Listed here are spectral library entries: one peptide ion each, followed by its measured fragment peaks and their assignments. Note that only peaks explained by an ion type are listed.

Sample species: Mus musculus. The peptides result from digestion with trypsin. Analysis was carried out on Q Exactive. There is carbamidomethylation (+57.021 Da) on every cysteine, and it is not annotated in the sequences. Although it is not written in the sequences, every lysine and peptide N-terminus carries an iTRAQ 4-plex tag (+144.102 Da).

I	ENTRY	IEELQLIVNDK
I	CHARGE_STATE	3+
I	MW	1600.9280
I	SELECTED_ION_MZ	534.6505
mz	int	Annotation
101.071	17	imm(Q)
145.109	16	whole tag
230.199	4	a(1)
242.150	11	int(LQ)
243.134	11	int(EL)
258.193	8	b(1)
291.215	97	y(1)
387.236	9	b(2)
406.242	21	y(2)
488.285	4	a(3)
503.257	12	y(3)-NH3
516.279	65	b(3)
520.285	56	y(3)
602.325	6	y(4)-NH3
619.354	64	y(4)
629.363	57	b(4)
729.428	10	a(5)
732.438	17	y(5)
757.422	100	b(5)
845.521	7	y(6)
870.506	32	b(6)
//
Confidence: almost certain, 99%

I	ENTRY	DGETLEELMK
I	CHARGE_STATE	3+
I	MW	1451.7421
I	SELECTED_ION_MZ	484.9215
mz	int	Annotation
102.055	22	imm(E)
145.108	31	whole tag
274.187	9	y(1)-NH3
291.215	100	y(1)
418.205	17	a(3)
422.255	62	y(2)
446.200	31	b(3)
503.221	13	int(EELM)
519.253	13	a(4)
529.238	38	b(4)-H2O
535.340	18	y(3)
547.247	30	b(4)
632.340	11	a(5)
642.322	8	b(5)-H2O
660.333	20	b(5)
664.382	13	y(4)
789.374	21	b(6)
918.418	13	b(7)
//
Confidence: almost certain, 99%

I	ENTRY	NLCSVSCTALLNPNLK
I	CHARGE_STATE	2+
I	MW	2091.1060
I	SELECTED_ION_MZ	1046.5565
mz	int	Annotation
145.109	22	whole tag
184.108	3	int(NP-CO)
212.103	18	int(NP)
228.134	3	int(LN)
231.157	8	a(1)
248.070	3	int(CS)
259.152	51	b(1)
291.215	60	y(1)
325.187	5	int(LNP)
326.146	3	int(NPN)
333.122	4	int(CTA)
344.242	10	a(2)
372.236	27	b(2)
404.299	38	y(2)
420.154	4	int(SCTA)
501.315	7	y(3)-NH3
504.273	17	a(3)
518.342	13	y(3)
532.267	25	b(3)
591.304	8	a(4)
597.385	9	y(4)-H2O
598.369	8	y(4)-NH3
601.289	32	b(4)-H2O
615.395	100	y(4)
619.300	26	b(4)
690.374	7	a(5)
700.357	23	b(5)-H2O
712.412	8	y(5)-NH3
718.368	17	b(5)
729.438	21	y(5)
787.389	9	b(6)-H2O
805.400	14	b(6)
842.521	8	y(6)
947.417	4	b(7)-H2O
955.607	4	y(7)
965.431	4	b(7)
1048.469	8	b(8)-H2O
1066.480	5	b(8)
1119.504	8	b(9)-H2O
1137.516	9	b(9)
1250.599	5	b(10)
//
Confidence: almost certain, 99%